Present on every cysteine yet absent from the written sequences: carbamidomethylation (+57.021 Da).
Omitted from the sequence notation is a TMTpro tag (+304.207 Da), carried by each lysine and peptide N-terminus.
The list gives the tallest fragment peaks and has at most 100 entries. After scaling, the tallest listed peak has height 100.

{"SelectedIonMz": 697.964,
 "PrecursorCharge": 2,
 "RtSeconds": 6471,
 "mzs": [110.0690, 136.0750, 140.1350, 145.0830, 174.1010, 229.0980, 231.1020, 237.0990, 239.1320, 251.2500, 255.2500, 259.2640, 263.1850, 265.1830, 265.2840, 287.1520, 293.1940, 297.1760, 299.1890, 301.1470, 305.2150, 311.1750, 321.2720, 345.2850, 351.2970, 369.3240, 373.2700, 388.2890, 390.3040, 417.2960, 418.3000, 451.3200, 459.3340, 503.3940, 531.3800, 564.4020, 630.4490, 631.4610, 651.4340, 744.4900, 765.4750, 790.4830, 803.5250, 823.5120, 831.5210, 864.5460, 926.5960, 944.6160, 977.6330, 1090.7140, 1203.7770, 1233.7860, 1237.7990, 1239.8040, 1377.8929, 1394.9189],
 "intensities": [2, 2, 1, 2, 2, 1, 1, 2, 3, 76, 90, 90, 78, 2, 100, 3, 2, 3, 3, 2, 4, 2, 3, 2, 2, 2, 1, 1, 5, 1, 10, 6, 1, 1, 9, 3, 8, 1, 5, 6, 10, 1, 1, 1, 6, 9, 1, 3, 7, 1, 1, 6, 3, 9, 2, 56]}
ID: IIVNSLK - fairly high
Molecular formula: C52[13C]14H117N11[15N]4O16
Theoretical neutral mass: 1393.9154 Da
Matched intensity: 23%
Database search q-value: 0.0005
Precursor neutral mass: 1393.913 Da
Annotated peaks: y1 (451.3200); y2 (564.4020); y3 (651.4340); y4 (765.4750); y5 (864.5460); y6 (977.6330); b1 (418.3000); b2 (531.3800); b3 (630.4490); b4 (744.4900); b5 (831.5210); b6 (944.6160); b6-H2O (926.5960); a1 (390.3040); a5 (803.5250); p (1394.9189); whole tag (305.2150)

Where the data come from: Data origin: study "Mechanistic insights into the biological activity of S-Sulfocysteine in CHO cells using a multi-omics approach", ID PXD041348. Biological source: Cricetulus griseus. Sample details: run type: fraction series; strain: CHO-K1 GS; material: cells; extract: tryptic peptides, high pH reversed-phase fraction; fraction: fraction 4. Proteolysis was carried out with trypsin. The mass spectrometer used for acquisition was timsTOF Pro.